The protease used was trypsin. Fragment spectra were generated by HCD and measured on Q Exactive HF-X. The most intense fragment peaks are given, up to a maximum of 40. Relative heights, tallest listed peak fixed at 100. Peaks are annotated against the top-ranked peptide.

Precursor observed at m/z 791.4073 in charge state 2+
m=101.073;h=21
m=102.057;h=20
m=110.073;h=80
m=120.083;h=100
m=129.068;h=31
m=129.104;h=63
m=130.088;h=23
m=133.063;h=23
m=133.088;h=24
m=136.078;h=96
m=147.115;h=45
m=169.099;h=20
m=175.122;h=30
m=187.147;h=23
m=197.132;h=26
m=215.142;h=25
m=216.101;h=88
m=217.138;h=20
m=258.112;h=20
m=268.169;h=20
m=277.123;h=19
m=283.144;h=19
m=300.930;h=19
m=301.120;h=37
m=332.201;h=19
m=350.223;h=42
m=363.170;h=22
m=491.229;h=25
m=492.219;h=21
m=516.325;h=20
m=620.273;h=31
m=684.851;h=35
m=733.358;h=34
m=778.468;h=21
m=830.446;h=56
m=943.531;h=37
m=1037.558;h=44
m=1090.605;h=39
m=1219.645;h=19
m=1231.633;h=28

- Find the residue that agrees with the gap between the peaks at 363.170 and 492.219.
  The gap equals 129.049 and corresponds to glutamate (E), which has a residue mass of 129.043.

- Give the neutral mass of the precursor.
  1580.800 Da, calculated as (m/z − 1.00728) × 2.

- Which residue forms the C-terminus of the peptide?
  K (lysine).

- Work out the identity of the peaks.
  {"y1 +K": 147.12, "y7": 830.45, "y8 +L": 943.53, "y9 +F": 1090.61, "y10 +E": 1219.65, "b2 +TN": 216.10, "b3 +F": 363.17, "b4 +E": 492.22, "y1-H2O": 129.10, "y1-NH3": 130.09, "imm. Q": 101.07, "imm. E": 102.06, "imm. F": 120.08}

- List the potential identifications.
  * TNFEFLNQNVDLK	99%

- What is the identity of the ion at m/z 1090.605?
  The ion observed at m/z 1090.605 is y9. It represents the last 9 residues (FLNQNVDLK), charge 1+.

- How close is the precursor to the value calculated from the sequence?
  The theoretical m/z is 791.3990, which gives an error of +10.5 ppm.

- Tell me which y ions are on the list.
  y1, y7, y8, y9 and y10.

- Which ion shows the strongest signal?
  The peak at m/z 120.083 is the ion imm. F, which here means the immonium ion of phenylalanine.